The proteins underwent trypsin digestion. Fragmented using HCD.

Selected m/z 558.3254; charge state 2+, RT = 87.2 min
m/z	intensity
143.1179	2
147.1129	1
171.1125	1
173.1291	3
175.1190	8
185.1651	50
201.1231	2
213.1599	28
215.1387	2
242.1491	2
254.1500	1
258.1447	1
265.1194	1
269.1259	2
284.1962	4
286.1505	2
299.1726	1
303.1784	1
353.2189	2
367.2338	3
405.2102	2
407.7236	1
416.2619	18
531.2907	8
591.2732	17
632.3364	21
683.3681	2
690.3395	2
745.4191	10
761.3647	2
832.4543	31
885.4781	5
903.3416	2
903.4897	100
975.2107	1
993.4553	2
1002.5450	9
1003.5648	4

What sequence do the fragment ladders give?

The neutral mass of the precursor (m/z 558.3254, 2+) is 1114.636 Da.

y series, C-terminal end first, starting from the mass of water plus a proton (19.018):
y1 175.1190: +156.1012 = R
y2 303.1784: +128.0594 = Q
y3 416.2619: +113.0835 = L/I
y4 531.2907: +115.0288 = D
y5 632.3364: +101.0457 = T
y6 745.4191: +113.0827 = L/I
y7 832.4543: +87.0352 = S
y8 903.4897: +71.0354 = A
y9 1002.5450: +99.0553 = V
Gap between the last y ion and the whole peptide (MH+): 113.10 = L/I

b series, N-terminal residue first, counted from a proton (1.007):
b2 213.1599: +212.1526 = a gap that could be L/I + V
b3 284.1962: +71.0363 = A

For the matched peptide, IVASLTDLQR, the calculated mass is 1114.635 Da. The masses do not tell L from I, so that choice is not read from the ladders.

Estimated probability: 0.99
Marked peaks:
903.4897: y_8
185.1651: a_2
832.4543: y_7
213.1599: b_2
632.3364: y_5
416.2619: y_3
745.4191: y_6
1002.5450: y_9
175.1190: y_1
531.2907: y_4
885.4781: y_8-H2O
284.1962: b_3
173.1291: internal-SL-CO
215.1387: internal-LT
201.1231: internal-SL
143.1179: internal-VA-CO
242.1491: internal-LQ
286.1505: y_2-NH3
353.2189: b_4-H2O
171.1125: internal-VA
303.1784: y_2
258.1447: internal-VAS
407.7236: y_7-H2O++
Another precursor seems to contribute: ELGIQAASDTVGETER (3+), giving y_3 405.2102, y_5 591.2732, b_7 683.3681, y_6 690.3395, y_9 993.4553